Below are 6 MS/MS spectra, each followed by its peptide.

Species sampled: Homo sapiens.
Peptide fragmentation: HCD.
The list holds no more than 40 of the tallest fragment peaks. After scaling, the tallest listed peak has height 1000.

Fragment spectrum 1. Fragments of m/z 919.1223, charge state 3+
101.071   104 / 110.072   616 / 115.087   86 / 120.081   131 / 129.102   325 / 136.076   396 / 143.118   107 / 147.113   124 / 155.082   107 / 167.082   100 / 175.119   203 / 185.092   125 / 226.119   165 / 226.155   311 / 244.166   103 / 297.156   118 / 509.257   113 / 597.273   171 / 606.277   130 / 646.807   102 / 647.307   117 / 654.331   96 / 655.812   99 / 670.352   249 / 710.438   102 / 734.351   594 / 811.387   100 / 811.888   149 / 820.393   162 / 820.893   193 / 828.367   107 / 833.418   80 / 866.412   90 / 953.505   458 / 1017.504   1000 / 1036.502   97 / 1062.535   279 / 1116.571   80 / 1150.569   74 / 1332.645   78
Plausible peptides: {"PKPGSNC[Carbamidomethyl]SPAQSVLSEVPSVPTNGM[Oxidation]AK": "90%"}
Peak assignments: imm(Q) (101.071), y1-H2O (129.102), y1 (147.113), int. PG (155.082), int. SP-H2O (167.082), int. SP (185.092), b2 (226.155), int. PAQ (297.156), y10^2+ (509.257), b12-H2O^2+ (597.273), b12^2+ (606.277), b13-H2O^2+ (646.807), b13-H2O^2+ isotope (647.307), b13^2+ (655.812), y7-CH4SO (670.352), y7 (734.351), b16-H2O^2+ (811.387), b16-H2O^2+ isotope (811.888), b16^2+ (820.393), b16^2+ isotope (820.893), b8 (828.367), y8 (833.418), y10-CH4SO (953.505), y10 (1017.504), y11 (1116.571), y13 (1332.645)

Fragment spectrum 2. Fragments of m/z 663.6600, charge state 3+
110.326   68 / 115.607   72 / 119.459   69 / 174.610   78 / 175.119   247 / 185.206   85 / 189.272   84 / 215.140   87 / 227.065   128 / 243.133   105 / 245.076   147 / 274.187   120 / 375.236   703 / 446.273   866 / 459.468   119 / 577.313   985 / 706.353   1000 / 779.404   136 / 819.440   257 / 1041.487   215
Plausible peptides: {"SPAIQNSVEDELEMATVR": "90%"}
Peak assignments: y1 (175.119), int. EL-CO (215.140), int. ED-H2O (227.065), int. EL (243.133), int. ED (245.076), y2 (274.187), y3 (375.236), y4 (446.273), y5 (577.313), y6 (706.353), b8-H2O (779.404), y7 (819.440), b10 (1041.487)

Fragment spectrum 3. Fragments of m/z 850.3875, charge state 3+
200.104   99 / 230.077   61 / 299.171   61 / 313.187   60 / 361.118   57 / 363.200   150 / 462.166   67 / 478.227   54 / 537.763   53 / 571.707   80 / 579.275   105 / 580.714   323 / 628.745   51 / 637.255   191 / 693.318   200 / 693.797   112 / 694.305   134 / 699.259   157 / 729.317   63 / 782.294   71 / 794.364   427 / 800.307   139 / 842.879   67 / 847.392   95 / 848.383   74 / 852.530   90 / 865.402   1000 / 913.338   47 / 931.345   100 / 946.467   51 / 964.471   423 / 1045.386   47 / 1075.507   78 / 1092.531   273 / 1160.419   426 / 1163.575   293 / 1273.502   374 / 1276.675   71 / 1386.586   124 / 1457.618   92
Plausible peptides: {"HEESSETMNDLLAQVATNTDTSR": "99%"}
Peak assignments: int. AQ (200.104), int. ND (230.077), int. AQV (299.171), int. LAQ (313.187), int. MND (361.118), y3 (363.200), int. TMND (462.166), y4 (478.227), y10-H2O^2+ (537.763), b10-H2O^2+ (571.707), y5 (579.275), b10^2+ (580.714), b11-NH3^2+ (628.745), b11^2+ (637.255), y6 (693.318), b12^2+ (693.797), b6 (699.259), b13^2+ (729.317), b7-H2O (782.294), y7 (794.364), b7 (800.307), b15^2+ (842.879), y8-H2O (847.392), y8-NH3 (848.383), y8 (865.402), b8-H2O (913.338), b8 (931.345), y9-H2O (946.467), y9 (964.471), b9 (1045.386), y10-NH3 (1075.507), y10 (1092.531), b10 (1160.419), y11 (1163.575), b11 (1273.502), b12 (1386.586), b13 (1457.618)

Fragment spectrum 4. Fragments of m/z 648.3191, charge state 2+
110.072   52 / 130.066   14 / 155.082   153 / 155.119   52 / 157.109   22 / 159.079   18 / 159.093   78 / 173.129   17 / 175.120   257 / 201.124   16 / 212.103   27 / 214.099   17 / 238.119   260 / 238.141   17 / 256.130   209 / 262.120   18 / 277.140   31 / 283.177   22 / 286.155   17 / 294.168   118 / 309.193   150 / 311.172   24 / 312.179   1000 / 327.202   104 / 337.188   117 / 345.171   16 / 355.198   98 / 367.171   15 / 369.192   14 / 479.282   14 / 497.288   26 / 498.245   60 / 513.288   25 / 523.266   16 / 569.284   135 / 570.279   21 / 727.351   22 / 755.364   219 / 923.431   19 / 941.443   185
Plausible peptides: {"PGTVWWAADHR": "99%"}
Peak assignments: imm(H) (110.072), b2 (155.082), y1-H2O (157.109), int. GT (159.079), imm(W) (159.093), int. TV-CO (173.129), y1 (175.120), int. TV (201.124), b3-H2O (238.119), b3 (256.130), int. VW (286.155), y2-H2O (294.168), y2 (312.179), a4 (327.202), b4-H2O (337.188), b4 (355.198), y4 (498.245), b5-H2O (523.266), y5 (569.284), b6 (727.351), y6 (755.364), y7-H2O (923.431), y7 (941.443)

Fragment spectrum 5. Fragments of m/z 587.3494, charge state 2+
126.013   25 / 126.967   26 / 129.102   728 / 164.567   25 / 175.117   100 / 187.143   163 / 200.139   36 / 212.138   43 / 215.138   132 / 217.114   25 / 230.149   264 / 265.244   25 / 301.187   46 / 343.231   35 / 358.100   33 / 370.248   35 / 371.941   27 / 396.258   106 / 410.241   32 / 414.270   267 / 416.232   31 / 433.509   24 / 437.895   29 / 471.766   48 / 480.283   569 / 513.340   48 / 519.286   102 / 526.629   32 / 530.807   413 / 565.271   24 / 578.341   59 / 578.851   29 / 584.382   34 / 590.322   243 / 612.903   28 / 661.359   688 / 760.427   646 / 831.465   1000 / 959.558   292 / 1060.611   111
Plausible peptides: {"ITKAVAASKER": "99%"}
Peak assignments: y1 (175.117), a2 (187.143), int. KA (200.139), int. TK-H2O (212.138), b2 (215.138), int. TK (230.149), int. TKA (301.187), b3 (343.231), b4-H2O (396.258), b4 (414.270), y8^2+ (416.232), y9-NH3^2+ (471.766), y9^2+ (480.283), b5 (513.340), y4 (519.286), y10^2+ (530.807), prec-H2O^2+ (578.341), y5 (590.322), y6 (661.359), y7 (760.427), y8 (831.465), y9 (959.558), y10 (1060.611)

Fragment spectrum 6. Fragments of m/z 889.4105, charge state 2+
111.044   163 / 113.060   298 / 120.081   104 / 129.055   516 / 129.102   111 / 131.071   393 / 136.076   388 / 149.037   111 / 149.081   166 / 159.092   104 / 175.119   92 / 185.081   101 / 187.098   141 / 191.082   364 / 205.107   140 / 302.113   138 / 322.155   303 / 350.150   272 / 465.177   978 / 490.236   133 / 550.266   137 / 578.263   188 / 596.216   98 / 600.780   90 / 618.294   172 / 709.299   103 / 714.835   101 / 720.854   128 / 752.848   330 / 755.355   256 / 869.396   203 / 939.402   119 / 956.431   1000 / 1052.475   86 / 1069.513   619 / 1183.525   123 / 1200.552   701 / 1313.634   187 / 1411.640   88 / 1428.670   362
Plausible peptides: {"YWDIMISNHQNSNR": "99%"}
Peak assignments: imm(Y) (136.076), imm(W) (159.092), y1 (175.119), int. WD (302.113), a2 (322.155), b2 (350.150), b3 (465.177), y4 (490.236), a4 (550.266), b4 (578.263), y10^2+ (600.780), y5 (618.294), b5 (709.299), y12^2+ (714.835), y6 (755.355), y7 (869.396), y8-NH3 (939.402), y8 (956.431), y9 (1069.513), y10-NH3 (1183.525), y10 (1200.552), y11 (1313.634), y12-NH3 (1411.640), y12 (1428.670)